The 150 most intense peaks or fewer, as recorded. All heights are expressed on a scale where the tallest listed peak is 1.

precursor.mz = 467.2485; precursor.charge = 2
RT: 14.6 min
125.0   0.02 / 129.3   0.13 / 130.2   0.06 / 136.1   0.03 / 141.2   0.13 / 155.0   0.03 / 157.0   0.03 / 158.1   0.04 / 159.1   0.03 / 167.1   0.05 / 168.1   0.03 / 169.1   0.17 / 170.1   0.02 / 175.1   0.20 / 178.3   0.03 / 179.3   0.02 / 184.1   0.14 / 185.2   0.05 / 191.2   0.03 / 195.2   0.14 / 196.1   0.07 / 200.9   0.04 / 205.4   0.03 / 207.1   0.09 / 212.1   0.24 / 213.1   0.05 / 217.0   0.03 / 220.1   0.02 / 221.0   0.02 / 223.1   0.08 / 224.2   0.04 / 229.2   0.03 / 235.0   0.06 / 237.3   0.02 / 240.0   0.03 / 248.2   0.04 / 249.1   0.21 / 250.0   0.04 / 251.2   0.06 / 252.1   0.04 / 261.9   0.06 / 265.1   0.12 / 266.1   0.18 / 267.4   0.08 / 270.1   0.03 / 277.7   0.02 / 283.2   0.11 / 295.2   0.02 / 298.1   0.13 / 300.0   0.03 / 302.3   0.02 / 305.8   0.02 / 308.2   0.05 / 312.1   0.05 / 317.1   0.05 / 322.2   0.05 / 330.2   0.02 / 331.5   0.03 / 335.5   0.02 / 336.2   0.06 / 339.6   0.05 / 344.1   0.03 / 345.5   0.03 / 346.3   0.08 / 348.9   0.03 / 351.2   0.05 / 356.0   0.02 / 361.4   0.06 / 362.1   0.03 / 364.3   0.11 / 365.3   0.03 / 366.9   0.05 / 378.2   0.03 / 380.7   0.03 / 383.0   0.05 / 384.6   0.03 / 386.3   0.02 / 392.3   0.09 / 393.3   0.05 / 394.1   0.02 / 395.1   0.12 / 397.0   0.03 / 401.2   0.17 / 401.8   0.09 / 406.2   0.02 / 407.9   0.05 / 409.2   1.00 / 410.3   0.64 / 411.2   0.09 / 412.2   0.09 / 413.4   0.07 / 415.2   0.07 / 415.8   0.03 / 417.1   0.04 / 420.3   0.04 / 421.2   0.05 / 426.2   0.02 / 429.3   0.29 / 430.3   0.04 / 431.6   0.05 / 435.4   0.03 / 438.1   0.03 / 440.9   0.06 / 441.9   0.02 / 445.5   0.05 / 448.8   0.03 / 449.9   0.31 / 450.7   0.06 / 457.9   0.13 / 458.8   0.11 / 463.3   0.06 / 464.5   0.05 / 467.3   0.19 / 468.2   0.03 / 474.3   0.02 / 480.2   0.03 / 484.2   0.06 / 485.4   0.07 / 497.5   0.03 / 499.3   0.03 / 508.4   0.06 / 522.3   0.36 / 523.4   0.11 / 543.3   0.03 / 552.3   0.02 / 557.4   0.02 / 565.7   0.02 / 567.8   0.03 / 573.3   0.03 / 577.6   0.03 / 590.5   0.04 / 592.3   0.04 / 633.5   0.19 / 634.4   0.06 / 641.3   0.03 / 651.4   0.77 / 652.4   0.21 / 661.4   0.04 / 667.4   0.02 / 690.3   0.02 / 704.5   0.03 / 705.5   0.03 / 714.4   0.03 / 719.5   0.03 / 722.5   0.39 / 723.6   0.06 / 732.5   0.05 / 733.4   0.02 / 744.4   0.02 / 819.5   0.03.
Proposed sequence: NPAELPHR (confidence 0.99)
PTMs: none; Bonds covered: 6 of 7
Identified fragments:
* 175.1 = y(1)
* 184.1 = a(2)
* 212.1 = b(2)
* 265.1 = b(3)-H2O
* 266.1 = b(3)-NH3
* 283.2 = b(3)
* 312.1 = y(2)
* 395.1 = b(4)-NH3
* 409.2 = y(3)
* 412.2 = b(4)
* 522.3 = y(4)
* 523.4 = y(4) 13C
* 651.4 = y(5)
* 652.4 = y(5) 13C
* 722.5 = y(6)
* 723.6 = y(6) 13C

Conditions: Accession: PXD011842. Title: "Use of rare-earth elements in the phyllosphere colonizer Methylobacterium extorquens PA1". The sample material stems from Methylorubrum extorquens PA1. Conditions of this sample: strain: PA1; material: bacterial cells. Digested with trypsin. Instrument = Orbitrap Fusion; fragmentation = HCD. Expect fragment mass errors of up to 0.5 m/z.